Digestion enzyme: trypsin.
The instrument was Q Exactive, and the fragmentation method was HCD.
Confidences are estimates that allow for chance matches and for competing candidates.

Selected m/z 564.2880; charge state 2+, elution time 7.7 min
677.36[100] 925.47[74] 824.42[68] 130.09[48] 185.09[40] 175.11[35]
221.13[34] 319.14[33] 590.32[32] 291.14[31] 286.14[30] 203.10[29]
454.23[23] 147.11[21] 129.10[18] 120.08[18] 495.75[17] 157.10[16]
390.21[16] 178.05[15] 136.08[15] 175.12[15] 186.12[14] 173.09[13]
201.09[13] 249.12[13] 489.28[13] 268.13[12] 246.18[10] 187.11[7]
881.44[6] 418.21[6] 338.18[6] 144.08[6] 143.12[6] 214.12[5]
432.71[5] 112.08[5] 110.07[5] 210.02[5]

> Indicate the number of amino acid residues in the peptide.
10 amino acid residues.

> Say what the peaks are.
175.12 y1 +R; 390.21 y3 +NT; 489.28 y4 +V; 590.32 y5 +T; 677.36 y6 +S; 824.42 y7 +F; 925.47 y8 +T; 203.10 b2 +TT; 454.23 y8-H2O 2+; 185.09 b2-H2O; 286.14 b3-H2O; 175.11 a2; 186.12 int VN-CO; 214.12 int VN; 221.13 int TF-CO; 249.12 int TF; 120.08 immonium F

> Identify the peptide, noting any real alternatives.
TTTFSTVNTR
Assignment confidence: 99%

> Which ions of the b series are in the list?
b2.

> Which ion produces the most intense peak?
The peak at m/z 677.36 belongs to y6, i.e. the last 6 residues (STVNTR), charge 1+.

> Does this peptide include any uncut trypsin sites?
None present.

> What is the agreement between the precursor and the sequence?
The m/z should be 564.2882 in theory, so the error is -0.4 ppm.